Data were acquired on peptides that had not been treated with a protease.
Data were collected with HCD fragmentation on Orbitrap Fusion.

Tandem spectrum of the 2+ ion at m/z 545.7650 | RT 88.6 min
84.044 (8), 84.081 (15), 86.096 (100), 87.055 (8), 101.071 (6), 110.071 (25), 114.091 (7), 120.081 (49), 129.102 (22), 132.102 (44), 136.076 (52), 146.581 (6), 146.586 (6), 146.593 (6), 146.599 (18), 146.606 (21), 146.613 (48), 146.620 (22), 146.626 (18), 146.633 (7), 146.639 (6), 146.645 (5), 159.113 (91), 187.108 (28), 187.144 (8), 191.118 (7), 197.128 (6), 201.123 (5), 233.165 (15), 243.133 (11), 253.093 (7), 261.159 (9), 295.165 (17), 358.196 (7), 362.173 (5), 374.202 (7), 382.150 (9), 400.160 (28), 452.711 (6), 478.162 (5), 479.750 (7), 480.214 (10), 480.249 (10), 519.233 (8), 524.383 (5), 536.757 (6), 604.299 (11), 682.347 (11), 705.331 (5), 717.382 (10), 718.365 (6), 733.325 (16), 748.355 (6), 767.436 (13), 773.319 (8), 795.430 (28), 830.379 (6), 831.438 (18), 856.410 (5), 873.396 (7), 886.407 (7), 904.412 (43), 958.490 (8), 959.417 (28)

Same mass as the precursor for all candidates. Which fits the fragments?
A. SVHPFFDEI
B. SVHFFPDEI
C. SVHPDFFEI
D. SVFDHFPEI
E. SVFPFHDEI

The peptide is SVFDHFPEI (D). Ion matches (b and y): 7 for A, 7 for B, 7 for C, 9 for D and 7 for E.

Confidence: probable
Ions assigned: 86.096: imm. L/I; 159.113: a2; 120.081: imm. F; 132.102: y1; 904.412: y7; 187.108: b2; 400.160: internal FDH; 959.417: b8; 110.071: imm. H; 733.325: b6; 243.133: y2-H2O; 480.214: b8 2+; 84.044: imm. E-H2O; 114.091: y1-H2O; 253.093: internal DH; 886.407: y7-H2O; 358.196: y3; 452.711: y7 2+; 830.379: b7; 536.757: prec-H2O 2+; 705.331: a6